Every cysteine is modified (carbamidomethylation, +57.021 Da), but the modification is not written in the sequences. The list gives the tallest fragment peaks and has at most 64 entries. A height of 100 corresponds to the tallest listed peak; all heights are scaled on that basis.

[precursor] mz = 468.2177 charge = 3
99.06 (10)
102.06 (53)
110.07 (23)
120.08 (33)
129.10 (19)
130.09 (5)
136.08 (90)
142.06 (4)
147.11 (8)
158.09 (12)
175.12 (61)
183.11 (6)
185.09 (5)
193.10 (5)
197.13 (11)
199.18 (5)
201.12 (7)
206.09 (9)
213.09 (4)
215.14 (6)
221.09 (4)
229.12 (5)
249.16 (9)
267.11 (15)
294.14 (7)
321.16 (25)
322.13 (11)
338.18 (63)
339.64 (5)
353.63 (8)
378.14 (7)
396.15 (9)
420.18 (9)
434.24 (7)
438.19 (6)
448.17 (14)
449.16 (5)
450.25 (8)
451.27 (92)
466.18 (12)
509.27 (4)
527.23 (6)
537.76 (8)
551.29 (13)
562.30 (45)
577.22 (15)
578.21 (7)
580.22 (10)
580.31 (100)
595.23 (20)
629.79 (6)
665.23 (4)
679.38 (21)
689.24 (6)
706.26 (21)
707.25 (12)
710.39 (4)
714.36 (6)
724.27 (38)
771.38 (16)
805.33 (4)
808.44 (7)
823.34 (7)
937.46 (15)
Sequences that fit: {"[Formyl]-NWHEEVELYR": "90%"}
PTMs: formylation on the N-terminus
Precursor mass error: -0.0 ppm
Matched intensity: 74%
Bonds covered: 8 of 9
Observed mass: 1401.631 Da
Ions assigned: imm(E) (102.06); imm(H) (110.07); imm(Y) (136.08); y(1)-NH3 (158.09); y(1) (175.12); int. EV-CO (201.12); int. EV (229.12); int. HE (267.11); y(2)-NH3 (321.16); y(2) (338.18); b(5)-H2O^2 (353.63); int. HEE-H2O (378.14); int. HEE (396.15); y(3)-NH3 (434.24); a(3) (438.19); b(3)-H2O (448.17); b(3)-NH3 (449.16); y(3) (451.27); b(3) (466.18); y(8)^2 (537.76); y(4)-H2O (562.30); b(4)-H2O (577.22); y(4) (580.31); b(4) (595.23); y(5) (679.38); b(5)-H2O (706.26); b(5) (724.27); b(6)-H2O (805.33); b(6) (823.34); y(7) (937.46)

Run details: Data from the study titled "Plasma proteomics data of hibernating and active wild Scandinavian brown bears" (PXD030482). The sample was sourced from Ursus arctos arctos. The sample: material: blood plasma (EDTA); extract: 50K MWCO filter permeate. The protein sample was treated with trypsin for digestion. Instrument: Q Exactive HF; fragmentation: HCD.